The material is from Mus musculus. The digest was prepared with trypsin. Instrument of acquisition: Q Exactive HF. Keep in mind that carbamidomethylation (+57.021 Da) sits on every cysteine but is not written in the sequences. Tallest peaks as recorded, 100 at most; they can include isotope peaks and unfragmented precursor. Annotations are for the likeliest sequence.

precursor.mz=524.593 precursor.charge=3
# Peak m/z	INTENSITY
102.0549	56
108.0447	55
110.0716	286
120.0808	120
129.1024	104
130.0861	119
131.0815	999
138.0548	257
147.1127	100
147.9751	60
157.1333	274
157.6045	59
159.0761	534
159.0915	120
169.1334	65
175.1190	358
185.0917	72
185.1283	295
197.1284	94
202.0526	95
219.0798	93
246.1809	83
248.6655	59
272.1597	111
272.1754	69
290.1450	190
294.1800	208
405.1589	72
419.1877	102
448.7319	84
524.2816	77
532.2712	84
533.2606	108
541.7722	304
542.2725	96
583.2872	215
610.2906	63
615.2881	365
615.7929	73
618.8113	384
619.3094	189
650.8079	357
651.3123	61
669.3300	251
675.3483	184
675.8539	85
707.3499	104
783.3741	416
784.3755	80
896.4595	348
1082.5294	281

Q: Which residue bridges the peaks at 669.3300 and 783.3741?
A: Observed 114.0441, residue mass 114.0429, matched to asparagine (N).

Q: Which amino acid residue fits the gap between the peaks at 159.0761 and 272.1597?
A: The gap amounts to 113.0836; the matching residue is leucine or isoleucine (L/I) at residue mass 113.0841.

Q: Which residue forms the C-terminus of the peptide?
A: R (arginine).

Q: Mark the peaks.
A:
- 131.0815: a2
- 159.0761: b2
- 783.3741: y6
- 618.8113: y10-CH4SO++
- 615.2881: y9++
- 175.1190: y1
- 650.8079: y10++
- 896.4595: y7
- 541.7722: y8++
- 185.1283: internal AL
- 110.0716: Imm-H
- 1082.5294: y8
- 157.1333: internal AL-CO
- 669.3300: y5
- 583.2872: y9-CH4SO++
- 290.1450: y2
- 619.3094: y10-CH4SO++ isotope
- 675.3483: y11-CH4SO++
- 159.0915: Imm-W
- 272.1597: b3
- 533.2606: y8-NH3++
- 707.3499: y11++
- 419.1877: y3
- 542.2725: y8++ isotope
- 219.0798: internal AM(+15.99)
- 675.8539: y11-CH4SO++ isotope
- 448.7319: y7++
- 532.2712: y4
- 784.3755: y6 isotope
- 615.7929: y9++ isotope
- 405.1589: internal AM(+15.99)W
- 651.3123: y10++ isotope
- 102.0549: Imm-E

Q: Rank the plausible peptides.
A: {"SALAM(+15.99)WLNHLEDR": 0.99}

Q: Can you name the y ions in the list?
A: y1, y2, y3, y4, y5, y6, y7, y8, y9, y10 and y11.

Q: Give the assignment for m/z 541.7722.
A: At m/z 541.7722: y8++, corresponding to the last 8 residues (WLNHLEDR), charge 2+.

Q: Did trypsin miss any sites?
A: It has none.